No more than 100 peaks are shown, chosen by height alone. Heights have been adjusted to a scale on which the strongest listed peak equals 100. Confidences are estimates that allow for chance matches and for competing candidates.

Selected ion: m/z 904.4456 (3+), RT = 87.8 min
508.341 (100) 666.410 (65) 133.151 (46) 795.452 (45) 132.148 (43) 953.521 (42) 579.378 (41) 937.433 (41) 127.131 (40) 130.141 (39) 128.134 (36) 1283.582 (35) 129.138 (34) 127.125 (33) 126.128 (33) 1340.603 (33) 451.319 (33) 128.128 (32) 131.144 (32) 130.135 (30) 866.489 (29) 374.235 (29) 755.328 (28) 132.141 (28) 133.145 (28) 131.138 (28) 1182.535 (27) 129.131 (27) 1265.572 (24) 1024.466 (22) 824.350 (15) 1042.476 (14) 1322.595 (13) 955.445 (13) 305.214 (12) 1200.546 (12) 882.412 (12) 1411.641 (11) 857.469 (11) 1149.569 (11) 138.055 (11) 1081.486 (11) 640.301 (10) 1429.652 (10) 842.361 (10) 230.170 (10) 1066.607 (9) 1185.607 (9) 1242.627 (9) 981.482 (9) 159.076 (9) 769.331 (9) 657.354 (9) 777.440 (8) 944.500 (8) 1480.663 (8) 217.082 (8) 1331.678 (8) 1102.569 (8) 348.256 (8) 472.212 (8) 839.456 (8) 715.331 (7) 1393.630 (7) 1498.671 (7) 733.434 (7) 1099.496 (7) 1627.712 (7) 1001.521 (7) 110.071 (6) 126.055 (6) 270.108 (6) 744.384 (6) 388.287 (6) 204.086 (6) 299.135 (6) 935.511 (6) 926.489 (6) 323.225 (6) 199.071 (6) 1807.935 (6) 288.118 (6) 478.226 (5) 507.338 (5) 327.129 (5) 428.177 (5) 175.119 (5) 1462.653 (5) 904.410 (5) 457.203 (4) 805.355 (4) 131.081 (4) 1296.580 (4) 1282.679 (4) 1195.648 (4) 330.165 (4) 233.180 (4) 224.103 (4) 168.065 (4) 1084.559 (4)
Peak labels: y1 +K(tmtpro) (451.319), y2 +G (508.341), y3 +A (579.378), y4 +S (666.410), y5 +E (795.452), y6 +A (866.489), y7 +S (953.521), y8 +L (1066.607), y9 +E (1195.648), y10 +S (1282.679), b1 +(tmtpro)-S(ph) (472.212), b3 +PA (640.301), b4 +D (755.328), b5 +S (842.361), b6 +L (955.445), b7 +S (1042.476), b8 +G (1099.496), b9 +T (1200.546), b12 +TGA (1429.652), y5-H2O (777.440), y7-H2O (935.511), y17-H2O^2+ (926.489), b4-H3PO4 (657.354), b5-H3PO4 (744.384), b5-H2O (824.350), b6-H3PO4 (857.469), b6-H2O (937.433), b7-H3PO4 (944.500), b7-H2O (1024.466), b8-H3PO4 (1001.521), b8-H2O (1081.486), b9-H3PO4 (1102.569), b9-H2O (1182.535), b10-H2O (1283.582), b11-H2O (1340.603), b12-H3PO4 (1331.678), b12-H2O (1411.641), b13-H2O (1498.671), b14-H2O (1627.712), int. GT-CO (131.081), int. GT (159.076), int. SE-H2O (199.071), int. SE (217.082), int. ASE-H2O (270.108), int. ASE (288.118), int. SEL (330.165), cleaved tag (305.214), tag reporter (126.128), tag reporter (127.125), tag reporter (127.131), tag reporter (128.128), tag reporter (128.134), tag reporter (129.131), tag reporter (129.138), tag reporter (130.135), tag reporter (130.141), tag reporter (131.138), tag reporter (131.144), tag reporter (132.141), tag reporter (132.148), tag reporter (133.145), tag reporter (133.151)
Match: (tmtpro)-S(ph)PADSLSGTTGASELSAESAGK(tmtpro), 0.99
Modified residues: a TMTpro tag on the N-terminus, phosphorylation on S1 and a TMTpro tag on K22
Formula: C97[13C]14H186N25[15N]4O46P
Calculated mass: 2710.3195 Da
Precursor mass error: -1.7 ppm
Intensity explained: 82%
Cleavages seen: 18 of 21
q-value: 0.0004
Organism: Rattus norvegicus
Neutral mass: 2710.315 Da
Order taken from the database: P2-A3, T10-A12

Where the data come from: Sample from Rattus norvegicus. Hippocampus homogenized in 8 M urea/HEPES by sonication, reduced with TCEP, alkylated with iodoacetamide, trypsin digested; TMTpro labelled, fractionated, phosphopeptides enriched for phospho runs; analysed on Q Exactive HF. The sample: material: hippocampus; time: aged (70 weeks old at start); extract: phosphopeptide enrichment; tmt mix: ethanol gavage and water gavage rats; fraction: 4. Digestion: trypsin. Instrument for these spectra: Q Exactive HF.